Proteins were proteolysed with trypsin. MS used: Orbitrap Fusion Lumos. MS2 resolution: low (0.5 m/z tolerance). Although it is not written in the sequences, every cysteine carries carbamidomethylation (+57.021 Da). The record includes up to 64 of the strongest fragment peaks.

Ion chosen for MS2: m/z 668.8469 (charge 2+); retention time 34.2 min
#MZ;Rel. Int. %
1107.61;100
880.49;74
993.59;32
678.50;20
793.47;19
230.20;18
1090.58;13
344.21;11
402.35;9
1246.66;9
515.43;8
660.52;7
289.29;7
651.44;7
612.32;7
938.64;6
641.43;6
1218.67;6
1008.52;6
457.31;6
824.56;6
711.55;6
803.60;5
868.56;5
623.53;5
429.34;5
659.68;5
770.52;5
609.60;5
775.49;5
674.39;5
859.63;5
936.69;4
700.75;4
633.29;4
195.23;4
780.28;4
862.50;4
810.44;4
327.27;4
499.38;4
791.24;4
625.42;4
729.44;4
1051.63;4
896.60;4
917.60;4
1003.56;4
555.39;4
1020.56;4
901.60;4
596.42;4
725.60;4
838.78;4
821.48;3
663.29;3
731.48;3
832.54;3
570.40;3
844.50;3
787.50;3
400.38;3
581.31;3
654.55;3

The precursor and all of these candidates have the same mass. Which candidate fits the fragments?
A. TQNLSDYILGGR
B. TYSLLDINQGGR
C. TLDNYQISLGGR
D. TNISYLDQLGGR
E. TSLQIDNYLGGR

Option A.

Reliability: confident
Annotated peaks:
  289.29 y_3
  402.35 y_4
  515.43 y_5
  678.50 y_6
  793.47 y_7
  880.49 y_8
  993.59 y_9
  1107.61 y_10
  230.20 b_2
  344.21 b_3
  457.31 b_4
  775.49 y_7-18
  862.50 y_8-18
  1090.58 y_10-17
  1218.67 y_11-17
  327.27 b_3-17
  641.43 b_6-18
  917.60 b_8-18
  429.34 a_4
  1020.56 a_9